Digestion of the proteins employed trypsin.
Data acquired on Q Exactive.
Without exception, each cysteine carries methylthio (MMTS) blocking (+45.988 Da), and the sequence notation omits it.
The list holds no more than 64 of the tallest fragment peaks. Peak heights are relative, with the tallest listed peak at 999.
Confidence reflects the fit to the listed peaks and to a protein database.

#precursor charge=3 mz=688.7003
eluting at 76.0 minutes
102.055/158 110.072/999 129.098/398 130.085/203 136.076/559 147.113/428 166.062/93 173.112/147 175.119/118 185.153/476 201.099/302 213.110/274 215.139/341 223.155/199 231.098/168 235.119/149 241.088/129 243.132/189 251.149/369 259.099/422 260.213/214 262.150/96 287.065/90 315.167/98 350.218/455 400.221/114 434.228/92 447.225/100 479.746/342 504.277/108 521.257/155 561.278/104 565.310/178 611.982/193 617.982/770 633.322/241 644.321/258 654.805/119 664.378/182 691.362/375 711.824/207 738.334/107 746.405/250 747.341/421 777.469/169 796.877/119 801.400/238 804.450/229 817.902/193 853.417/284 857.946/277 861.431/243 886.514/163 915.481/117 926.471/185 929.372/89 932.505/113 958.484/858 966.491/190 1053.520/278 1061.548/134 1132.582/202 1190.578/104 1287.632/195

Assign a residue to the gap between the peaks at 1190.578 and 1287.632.
For a gap of 97.054, the match is proline (P), with residue mass 97.053.

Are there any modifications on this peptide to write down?
No, there is none to report.

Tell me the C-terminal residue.
The residue is lysine (K).

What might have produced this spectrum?
1) VIHLSNLPHSGYSDNAVLK (confident)

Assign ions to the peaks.
147.113 y(1) +K, 746.405 y(7), 966.491 y(9) +GY, 1053.520 y(10) +S, 1190.578 y(11) +H, 1287.632 y(12) +P, 644.321 y(12)^2, 801.400 y(15)^2 +SNL, 857.946 y(16)^2 +L, 926.471 y(17)^2 +H, 617.982 y(17)^3, 350.218 b(3) +VIH, 664.378 b(6) +LSN, 777.469 b(7) +L, 817.902 b(15)^2, 853.417 b(16)^2 +A, 130.085 y(1)-17, 315.167 internal LSN, 110.072 imm(H), 136.076 imm(Y)
Probable co-eluting peptide: ELAEQLGLSTGEK, 2+, precursor 687.86. Ions: 243.132 b(2), 434.228 y(4), 521.257 y(5), 691.362 y(7), 804.450 y(8), 932.505 y(9), 1061.548 y(10), 1132.582 y(11)